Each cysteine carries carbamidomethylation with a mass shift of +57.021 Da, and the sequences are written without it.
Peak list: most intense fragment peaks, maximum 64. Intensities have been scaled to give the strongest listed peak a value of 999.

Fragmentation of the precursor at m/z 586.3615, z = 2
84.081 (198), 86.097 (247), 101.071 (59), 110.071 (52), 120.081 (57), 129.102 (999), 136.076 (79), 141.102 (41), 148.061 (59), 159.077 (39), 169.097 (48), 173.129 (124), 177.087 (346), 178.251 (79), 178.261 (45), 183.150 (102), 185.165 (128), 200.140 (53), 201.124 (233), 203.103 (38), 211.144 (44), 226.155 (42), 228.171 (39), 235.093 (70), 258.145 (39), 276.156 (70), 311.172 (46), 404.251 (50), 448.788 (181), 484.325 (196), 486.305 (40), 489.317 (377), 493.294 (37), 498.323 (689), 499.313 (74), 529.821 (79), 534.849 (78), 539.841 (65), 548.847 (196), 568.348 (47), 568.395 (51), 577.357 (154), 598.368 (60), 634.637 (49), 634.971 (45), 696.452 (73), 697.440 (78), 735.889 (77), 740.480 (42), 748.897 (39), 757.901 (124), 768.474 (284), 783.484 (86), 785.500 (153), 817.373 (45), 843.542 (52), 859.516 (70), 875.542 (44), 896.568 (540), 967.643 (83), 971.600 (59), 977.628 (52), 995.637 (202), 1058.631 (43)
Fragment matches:
84.081 imm. K-NH3
86.097 imm. L/I
101.071 imm. Q
159.077 y2-H2O
173.129 a2
177.087 y2
200.140 int. AK
201.124 b2
228.171 int. KV
258.145 y3-H2O
276.156 y3
311.172 b3-H2O
404.251 y4
448.788 b8(2+)
486.305 y9(2+)
489.317 b9-H2O(2+)
498.323 b9(2+)
529.821 y10(2+)
539.841 b10-H2O(2+)
548.847 b10(2+)
577.357 prec-H2O(2+)
598.368 b5
697.440 b6
740.480 a7
768.474 b7
843.542 y8
896.568 b8
967.643 a9
971.600 y9
977.628 b9-H2O
995.637 b9
1058.631 y10
Proposed peptide: LSQLRVAKVTG
Match confidence: high
Calculated mass: 1170.7085 Da; Backbone bonds with an ion: 9 of 10; Neutral mass: 1170.708 Da; Cleavage: one end was not made by the enzyme; Order not shown by the fragments: L4-R5

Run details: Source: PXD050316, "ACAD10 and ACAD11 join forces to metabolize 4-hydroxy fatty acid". The sample analysed here came from Homo sapiens. The digestion used Glu-C. Acquisition: HCD on Orbitrap Fusion Lumos.